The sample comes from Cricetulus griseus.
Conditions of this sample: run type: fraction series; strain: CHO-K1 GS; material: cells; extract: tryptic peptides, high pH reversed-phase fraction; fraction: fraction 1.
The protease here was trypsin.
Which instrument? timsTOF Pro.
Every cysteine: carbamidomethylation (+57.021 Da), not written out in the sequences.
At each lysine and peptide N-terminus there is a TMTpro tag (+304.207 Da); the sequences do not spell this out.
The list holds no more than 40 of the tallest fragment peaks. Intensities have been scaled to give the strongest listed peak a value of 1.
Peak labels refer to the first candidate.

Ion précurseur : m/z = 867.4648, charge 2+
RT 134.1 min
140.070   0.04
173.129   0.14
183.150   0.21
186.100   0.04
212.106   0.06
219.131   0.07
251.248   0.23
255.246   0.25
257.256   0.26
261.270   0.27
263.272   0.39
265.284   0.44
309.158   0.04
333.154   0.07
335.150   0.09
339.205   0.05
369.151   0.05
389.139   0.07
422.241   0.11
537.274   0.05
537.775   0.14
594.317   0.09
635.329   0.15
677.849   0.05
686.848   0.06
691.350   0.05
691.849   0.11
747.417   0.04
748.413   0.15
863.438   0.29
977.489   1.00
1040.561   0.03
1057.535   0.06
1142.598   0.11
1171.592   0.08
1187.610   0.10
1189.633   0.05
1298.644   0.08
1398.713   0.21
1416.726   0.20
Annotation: y2 = 219.131 | b3 = 635.329 | b4 = 748.413 | b5 = 863.438 | b6 = 977.489 | b8 = 1187.610 | b10 = 1416.726 | b9-17 = 1298.644 | b10-18 = 1398.713
Top candidate: SENLDNPIQTVSL (0.99)
Molecular formula: C68[13C]7H125N17[15N]2O27; Calculated mass: 1732.9168 Da; Error: -1.0 ppm; Intensity explained: 38%; Bonds covered: 7 of 12; Measured neutral mass: 1732.915 Da; Peptide ends: one end was not made by the enzyme